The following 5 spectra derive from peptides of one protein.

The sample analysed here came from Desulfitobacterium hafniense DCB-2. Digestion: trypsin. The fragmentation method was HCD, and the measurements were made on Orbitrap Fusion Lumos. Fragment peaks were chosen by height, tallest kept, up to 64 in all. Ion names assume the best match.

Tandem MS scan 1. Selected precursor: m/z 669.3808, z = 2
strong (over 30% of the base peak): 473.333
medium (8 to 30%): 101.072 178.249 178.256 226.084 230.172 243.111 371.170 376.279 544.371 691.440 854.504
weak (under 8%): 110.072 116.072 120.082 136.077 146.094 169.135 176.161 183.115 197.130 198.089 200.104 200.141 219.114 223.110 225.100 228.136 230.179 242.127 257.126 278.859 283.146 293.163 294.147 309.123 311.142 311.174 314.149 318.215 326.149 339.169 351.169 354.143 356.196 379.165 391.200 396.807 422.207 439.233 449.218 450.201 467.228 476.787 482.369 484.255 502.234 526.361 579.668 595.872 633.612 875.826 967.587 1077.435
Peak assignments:
m/z 376.279: y1
m/z 473.333: y2
m/z 544.371: y3
m/z 691.440: y4
m/z 854.504: y5
m/z 967.587: y6
m/z 257.126: b3
m/z 371.170: b4
m/z 484.255: b5
m/z 526.361: y3-H2O
m/z 354.143: b4-NH3
m/z 467.228: b5-NH3
m/z 101.072: a2
m/z 200.104: AQ internal
m/z 200.141: NI-CO internal
m/z 219.114: FA internal
m/z 228.136: NI internal
m/z 243.111: QN internal
m/z 283.146: YF-CO internal
m/z 311.142: YF internal
m/z 314.149: AQN internal
m/z 356.196: QNI internal
m/z 391.200: NIY internal
m/z 120.082: F immonium
m/z 136.077: Y immonium
m/z 230.172: intact tag
Match: GAQNIYFAPK[TMT6plex]
Est. probability: 99%

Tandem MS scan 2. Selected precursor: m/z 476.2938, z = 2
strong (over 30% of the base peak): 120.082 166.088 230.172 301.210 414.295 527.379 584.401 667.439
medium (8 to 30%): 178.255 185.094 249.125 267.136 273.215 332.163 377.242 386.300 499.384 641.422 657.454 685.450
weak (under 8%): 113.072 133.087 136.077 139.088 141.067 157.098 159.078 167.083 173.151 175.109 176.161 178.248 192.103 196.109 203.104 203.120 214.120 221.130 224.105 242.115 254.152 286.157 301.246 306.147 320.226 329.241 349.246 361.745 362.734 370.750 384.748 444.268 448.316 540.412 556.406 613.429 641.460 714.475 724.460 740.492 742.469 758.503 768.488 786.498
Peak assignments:
m/z 166.088: y1
m/z 267.136: y2
m/z 301.210: b1
m/z 414.295: b2
m/z 527.379: b3
m/z 584.401: b4
m/z 685.450: b5
m/z 786.498: b6
m/z 249.125: y2-H2O
m/z 667.439: b5-H2O
m/z 768.488: b6-H2O
m/z 273.215: a1
m/z 386.300: a2
m/z 499.384: a3
m/z 556.406: a4
m/z 657.454: a5
m/z 758.503: a6
m/z 141.067: GT-H2O internal
m/z 159.078: GT internal
m/z 175.109: TT-CO internal
m/z 185.094: TT-H2O internal
m/z 203.104: TT internal
m/z 120.082: F immonium
m/z 230.172: intact tag
Match: [TMT6plex]-ALLGTTF
Est. probability: 98%

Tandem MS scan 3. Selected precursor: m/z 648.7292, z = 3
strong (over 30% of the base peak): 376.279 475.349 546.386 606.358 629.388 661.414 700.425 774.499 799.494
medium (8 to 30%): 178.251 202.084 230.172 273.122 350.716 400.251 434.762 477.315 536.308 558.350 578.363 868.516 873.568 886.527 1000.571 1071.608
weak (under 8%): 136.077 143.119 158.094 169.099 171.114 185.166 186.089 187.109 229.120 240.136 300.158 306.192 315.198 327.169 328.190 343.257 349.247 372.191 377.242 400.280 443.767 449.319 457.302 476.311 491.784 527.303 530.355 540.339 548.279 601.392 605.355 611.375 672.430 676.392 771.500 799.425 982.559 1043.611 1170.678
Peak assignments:
m/z 376.279: y1
m/z 475.349: y2
m/z 546.386: y3
m/z 661.414: y4
m/z 774.499: y5
m/z 873.568: y6
m/z 343.257: b1
m/z 400.280: b2
m/z 457.302: b3
m/z 558.350: b4
m/z 629.388: b5
m/z 700.425: b6
m/z 799.494: b7
m/z 886.527: b8
m/z 1000.571: b9
m/z 1071.608: b10
m/z 1170.678: b11
m/z 540.339: b4-H2O
m/z 611.375: b5-H2O
m/z 868.516: b8-H2O
m/z 982.559: b9-H2O
m/z 530.355: a4
m/z 601.392: a5
m/z 672.430: a6
m/z 771.500: a7
m/z 1043.611: a10
m/z 143.119: AV-CO internal
m/z 158.094: NA-CO internal
m/z 169.099: VS-H2O internal
m/z 171.114: AV internal
m/z 186.089: NA internal
m/z 187.109: VS internal
m/z 202.084: SN internal
m/z 229.120: ID internal
m/z 273.122: SNA internal
m/z 300.158: IDA internal
m/z 328.190: VID internal
m/z 372.191: AVSN internal
m/z 230.172: intact tag
Match: [TMT6plex]-LGGTAAVSNAVIDAVK[TMT6plex]
Est. probability: 99%

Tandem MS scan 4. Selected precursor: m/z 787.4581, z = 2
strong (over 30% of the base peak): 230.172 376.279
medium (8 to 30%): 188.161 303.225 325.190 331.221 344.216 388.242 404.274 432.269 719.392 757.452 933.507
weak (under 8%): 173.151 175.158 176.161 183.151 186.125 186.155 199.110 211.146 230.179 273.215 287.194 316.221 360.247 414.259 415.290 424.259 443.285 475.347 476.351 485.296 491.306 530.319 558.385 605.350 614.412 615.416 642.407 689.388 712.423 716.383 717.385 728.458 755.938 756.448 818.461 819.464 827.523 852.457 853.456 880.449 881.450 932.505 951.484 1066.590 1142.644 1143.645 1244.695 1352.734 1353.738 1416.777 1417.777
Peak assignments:
m/z 376.279: y1
m/z 491.306: y2
m/z 605.350: y3
m/z 719.392: y4
m/z 818.461: y5
m/z 932.505: y6
m/z 1142.644: y8
m/z 331.221: b1
m/z 432.269: b2
m/z 642.407: b4
m/z 756.448: b5
m/z 414.259: b2-H2O
m/z 1066.590: b8-NH3
m/z 303.225: a1
m/z 404.274: a2
m/z 614.412: a4
m/z 728.458: a5
m/z 325.190: PIN internal
m/z 424.259: PINV internal
m/z 230.172: intact tag
Match: [TMT6plex]-TTPINVNNDK[TMT6plex]
Est. probability: 99%

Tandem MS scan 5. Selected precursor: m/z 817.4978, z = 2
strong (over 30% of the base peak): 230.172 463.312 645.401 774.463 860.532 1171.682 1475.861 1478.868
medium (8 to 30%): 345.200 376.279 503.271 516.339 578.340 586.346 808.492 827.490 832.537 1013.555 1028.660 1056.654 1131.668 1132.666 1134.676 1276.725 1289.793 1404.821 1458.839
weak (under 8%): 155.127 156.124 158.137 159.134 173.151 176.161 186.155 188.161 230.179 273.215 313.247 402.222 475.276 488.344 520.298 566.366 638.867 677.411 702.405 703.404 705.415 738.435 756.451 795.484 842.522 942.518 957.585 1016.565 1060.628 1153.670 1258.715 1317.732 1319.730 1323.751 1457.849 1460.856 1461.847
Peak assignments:
m/z 376.279: y1
m/z 463.312: y2
m/z 578.340: y3
m/z 677.411: y4
m/z 774.463: y5
m/z 566.366: y6++
m/z 1289.793: y8
m/z 645.401: y8++
m/z 345.200: b1
m/z 402.222: b2
m/z 503.271: b3
m/z 860.532: b4
m/z 957.585: b5
m/z 1056.654: b6
m/z 1171.682: b7
m/z 586.346: b7++
m/z 1258.715: b8
m/z 756.451: y5-H2O
m/z 842.522: b4-H2O
m/z 1153.670: b7-H2O
m/z 475.276: a3
m/z 832.537: a4
m/z 1028.660: a6
m/z 808.492: parent-H2O++
m/z 516.339: GTK[TMT6plex] internal
m/z 230.172: intact tag
Match: [TMT6plex]-DGTK[TMT6plex]PVDSK[TMT6plex]
Est. probability: 99%

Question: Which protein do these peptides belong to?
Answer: Putative cell wall binding repeat 2-containing protein (Dhaf_4483, B8FWI6).

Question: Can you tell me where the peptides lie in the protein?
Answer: LGGTAAVSNAVIDAVK (287-302), TTPINVNNDK (828-837), DGTKPVDSK (864-872), ALLGTTF (1046-1052), GAQNIYFAPK (1063-1072).

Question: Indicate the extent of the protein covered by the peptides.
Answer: 52 of 1135 residues covered (5%).